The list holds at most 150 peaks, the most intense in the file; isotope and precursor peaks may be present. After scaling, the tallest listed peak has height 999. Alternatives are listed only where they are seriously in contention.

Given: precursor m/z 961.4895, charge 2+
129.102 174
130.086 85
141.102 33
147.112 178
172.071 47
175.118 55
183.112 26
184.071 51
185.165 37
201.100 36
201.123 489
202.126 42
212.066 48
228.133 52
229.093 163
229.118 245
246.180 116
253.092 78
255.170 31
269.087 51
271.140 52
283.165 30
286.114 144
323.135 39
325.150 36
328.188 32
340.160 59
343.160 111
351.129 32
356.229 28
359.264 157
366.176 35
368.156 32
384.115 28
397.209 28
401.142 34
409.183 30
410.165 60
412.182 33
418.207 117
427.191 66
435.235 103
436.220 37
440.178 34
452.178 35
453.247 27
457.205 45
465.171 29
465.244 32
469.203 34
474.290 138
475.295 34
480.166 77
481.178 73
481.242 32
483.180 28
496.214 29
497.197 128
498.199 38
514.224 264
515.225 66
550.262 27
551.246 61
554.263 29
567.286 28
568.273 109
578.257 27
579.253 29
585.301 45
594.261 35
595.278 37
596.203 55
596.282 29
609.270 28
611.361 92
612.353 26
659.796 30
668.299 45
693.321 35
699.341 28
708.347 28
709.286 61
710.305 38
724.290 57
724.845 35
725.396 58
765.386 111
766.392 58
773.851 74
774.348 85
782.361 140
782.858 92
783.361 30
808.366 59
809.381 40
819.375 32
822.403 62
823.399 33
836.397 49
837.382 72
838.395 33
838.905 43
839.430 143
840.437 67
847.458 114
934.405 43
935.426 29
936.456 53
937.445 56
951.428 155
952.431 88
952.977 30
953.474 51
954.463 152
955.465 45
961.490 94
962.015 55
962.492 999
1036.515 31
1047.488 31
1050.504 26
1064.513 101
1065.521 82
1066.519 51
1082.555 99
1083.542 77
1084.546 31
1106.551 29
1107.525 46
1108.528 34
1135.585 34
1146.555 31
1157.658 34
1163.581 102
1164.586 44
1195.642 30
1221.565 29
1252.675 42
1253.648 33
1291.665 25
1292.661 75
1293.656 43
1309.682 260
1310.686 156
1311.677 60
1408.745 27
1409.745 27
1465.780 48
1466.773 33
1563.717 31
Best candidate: DLNNGVGGLKDNNHDLVK (0.99)
Mods: none
Formula: C80H132N26O29
Calculated monoisotopic mass: 1920.9654 Da
Intensity explained: 53%
Observed mass: 1920.964 Da
Identified fragments:
- 129.102: y1-H2O
- 130.086: y1-NH3
- 147.112: y1
- 172.071: int(NG)
- 201.100: int(NN-CO)
- 201.123: a2
- 202.126: a2 M+1
- 228.133: int(LN)
- 229.093: int(NN)
- 229.118: b2
- 246.180: y2
- 253.092: int(HD)
- 271.140: int(NGV)
- 286.114: int(NNG)
- 325.150: b3-H2O
- 328.188: int(DLV)
- 343.160: b3
- 356.229: int(GGLK)
- 359.264: y3
- 366.176: int(HDL)
- 440.178: b4-NH3
- 457.205: b4
- 465.244: int(HDLV)
- 474.290: y4
- 475.295: y4 M+1
- 481.178: int(DNNH)
- 496.214: b5-H2O
- 497.197: b5-NH3
- 498.199: b5-NH3 M+1
- 514.224: b5
- 515.225: b5 M+1
- 595.278: b6-H2O
- 596.282: b6-H2O M+1
- 710.305: b8-NH3
- 724.845: b14++
- 725.396: y6
- 773.851: b15-NH3++
- 774.348: b15-NH3++ M+1
- 782.361: b15++
- 782.858: b15++ M+1
- 783.361: b15++ M+2
- 822.403: b9-H2O
- 823.399: b9-H2O M+1
- 838.905: b16++
- 839.430: y7
- 840.437: y7 M+1
- 936.456: y8-H2O
- 937.445: y8-NH3
- 952.977: precursor-NH3++
- 953.474: precursor-NH3++ M+1
- 954.463: y8
- 955.465: y8 M+1
- 961.490: precursor++
- 1082.555: y9
- 1083.542: b11
- 1084.546: b11 M+1
- 1195.642: y10
- 1252.675: y11
- 1291.665: y12-H2O
- 1292.661: y12-NH3
- 1293.656: y12-NH3 M+1
- 1309.682: y12
- 1310.686: y12 M+1
- 1408.745: y13
- 1409.745: y13 M+1
- 1465.780: y14
- 1466.773: y14 M+1
- 1563.717: b15

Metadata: The study covers Candida albicans and Proteus mirabilis HI4320. The study asks why coinfection of enterocytes with Candida albicans and Proteus mirabilis causes more host cell damage than either microbe alone. For proteomics, P. mirabilis was grown in plain cell culture medium (KBM) or in Candida-conditioned KBM (CCM) for 5 h. Bacterial pellets (proteome) and supernatants (secretome) were analysed to compare hemolysin HpmA abundance. The sample: strain: HI4320; medium: KBM cell culture medium; treatment: none (unconditioned medium); time: 5 h. Cleaved with trypsin. Instrument used: Q Exactive HF.